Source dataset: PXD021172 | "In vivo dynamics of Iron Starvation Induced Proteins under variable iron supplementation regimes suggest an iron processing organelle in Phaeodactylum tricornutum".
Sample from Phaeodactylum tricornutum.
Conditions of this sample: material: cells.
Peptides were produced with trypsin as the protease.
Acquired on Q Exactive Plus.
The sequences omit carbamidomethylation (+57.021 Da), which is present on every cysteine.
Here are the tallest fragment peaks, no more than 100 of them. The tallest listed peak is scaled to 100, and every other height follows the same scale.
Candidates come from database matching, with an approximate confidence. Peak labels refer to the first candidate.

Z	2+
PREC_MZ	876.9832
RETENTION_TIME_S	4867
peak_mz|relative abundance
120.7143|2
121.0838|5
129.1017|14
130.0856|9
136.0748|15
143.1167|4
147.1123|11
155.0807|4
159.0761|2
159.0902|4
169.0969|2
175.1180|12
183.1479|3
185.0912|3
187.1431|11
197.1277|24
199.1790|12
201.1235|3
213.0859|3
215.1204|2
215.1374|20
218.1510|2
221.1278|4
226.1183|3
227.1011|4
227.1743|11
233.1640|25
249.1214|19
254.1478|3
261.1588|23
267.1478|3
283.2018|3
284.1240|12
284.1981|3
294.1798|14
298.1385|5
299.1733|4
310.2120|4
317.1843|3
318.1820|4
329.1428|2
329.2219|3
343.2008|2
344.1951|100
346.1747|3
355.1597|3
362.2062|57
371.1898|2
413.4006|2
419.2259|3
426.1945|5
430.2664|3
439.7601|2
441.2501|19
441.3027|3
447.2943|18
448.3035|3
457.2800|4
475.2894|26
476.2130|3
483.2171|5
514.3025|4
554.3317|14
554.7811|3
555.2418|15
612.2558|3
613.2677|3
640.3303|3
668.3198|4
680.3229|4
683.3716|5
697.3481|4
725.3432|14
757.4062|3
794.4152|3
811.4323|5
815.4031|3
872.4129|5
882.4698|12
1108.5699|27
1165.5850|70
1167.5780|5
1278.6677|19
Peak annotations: {"y1 +K": 147.1123, "y2 +F": 294.1798, "y3 +F": 441.2501, "y4 +I": 554.3317, "y5 +E": 683.3716, "y6 +Q": 811.4323, "y7 +A": 882.4698, "y9 +PE": 1108.5699, "y9^2+": 554.7811, "y10 +G": 1165.5850, "y11 +I": 1278.6677, "b2 +LT": 215.1374, "b3 +F": 362.2062, "b4 +L": 475.2894, "y1-H2O": 129.1017, "y1-NH3": 130.0856, "b2-H2O": 197.1277, "b3-H2O": 344.1951, "b4-H2O": 457.2800, "a2": 187.1431, "a4": 447.2943, "internal GP": 155.0807, "internal LI-CO": 199.1790, "internal TF-CO": 221.1278, "internal PE": 227.1011, "internal LI": 227.1743, "internal FL-CO": 233.1640, "internal TF": 249.1214, "internal FL": 261.1588, "internal GPE": 284.1240, "internal LIG": 284.1981, "internal PEA": 298.1385, "internal EAQ": 329.1428, "internal GPEA": 355.1597, "internal QEI": 371.1898, "internal PEAQ": 426.1945, "internal PEAQE": 555.2418, "internal PEAQEI": 668.3198}
First choice: LTFLIGPEAQEIFFK
Confidence: firm
Chemical formula: C86H129N17O22
Calculated mass: 1751.9498 Da
Error: +1.2 ppm
Intensity explained: 78%
Bond coverage: 12 of 14
Organism: Phaeodactylum tricornutum
Neutral mass: 1751.952 Da